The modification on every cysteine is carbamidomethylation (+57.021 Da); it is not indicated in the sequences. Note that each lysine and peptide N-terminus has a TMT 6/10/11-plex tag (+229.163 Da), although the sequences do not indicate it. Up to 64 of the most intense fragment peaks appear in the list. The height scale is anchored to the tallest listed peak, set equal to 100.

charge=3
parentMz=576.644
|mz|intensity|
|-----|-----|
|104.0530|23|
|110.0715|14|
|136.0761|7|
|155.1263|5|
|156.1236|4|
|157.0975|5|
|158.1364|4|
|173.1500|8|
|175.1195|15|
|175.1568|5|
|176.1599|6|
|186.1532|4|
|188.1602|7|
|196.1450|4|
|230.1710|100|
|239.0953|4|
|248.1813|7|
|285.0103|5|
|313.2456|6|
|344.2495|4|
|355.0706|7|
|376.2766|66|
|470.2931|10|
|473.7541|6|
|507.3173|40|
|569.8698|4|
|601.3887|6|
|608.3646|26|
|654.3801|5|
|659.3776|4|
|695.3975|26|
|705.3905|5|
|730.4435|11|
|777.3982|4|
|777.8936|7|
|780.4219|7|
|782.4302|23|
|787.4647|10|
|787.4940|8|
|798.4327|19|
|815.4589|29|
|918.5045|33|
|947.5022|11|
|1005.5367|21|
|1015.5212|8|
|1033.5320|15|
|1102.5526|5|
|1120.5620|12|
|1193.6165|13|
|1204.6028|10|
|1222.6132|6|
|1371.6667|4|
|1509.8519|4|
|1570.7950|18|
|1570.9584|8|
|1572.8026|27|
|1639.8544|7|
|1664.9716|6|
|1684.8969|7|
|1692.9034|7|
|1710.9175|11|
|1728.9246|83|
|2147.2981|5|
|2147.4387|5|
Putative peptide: RTPSSGMSSTMK (confidence 99%)
Matched intensity: 50%
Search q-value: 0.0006
Protein match: E3 ubiquitin-protein ligase UBR4 (UBR4, Q5T4S7)
Taxon: Homo sapiens
Order not shown by the fragments: R1-G6
Matched peaks:
104.0530 imm M
230.1710 cleaved tag
376.2766 y1
470.2931 b2-NH3
473.7541 b7²⁺
507.3173 y2
608.3646 y3
654.3801 b4-NH3
695.3975 y4
782.4302 y5
787.4647 a6
798.4327 b6-NH3
815.4589 b6
1005.5367 a8
1015.5212 b8-H2O
1033.5320 b8
1102.5526 b9-H2O
1120.5620 b9

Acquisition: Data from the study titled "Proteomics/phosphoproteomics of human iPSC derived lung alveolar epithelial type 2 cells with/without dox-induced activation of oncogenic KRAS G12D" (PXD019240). Taxon: Homo sapiens. Experimental condition: strain: iPSC line with NKX2-1 GFP and SFTPC tdTomato reporters; material: iPSC-derived alveolar epithelial type 2 cells; genotype: doxycycline-inducible KRAS G12D in AAVS1; extract: whole proteome; tmt mix: doxycycline vs vehicle. The protease here was trypsin. The instrument in this experiment was Q Exactive HF-X. Where isotope peaks gave a fragment's charge, it was converted to its singly charged m/z.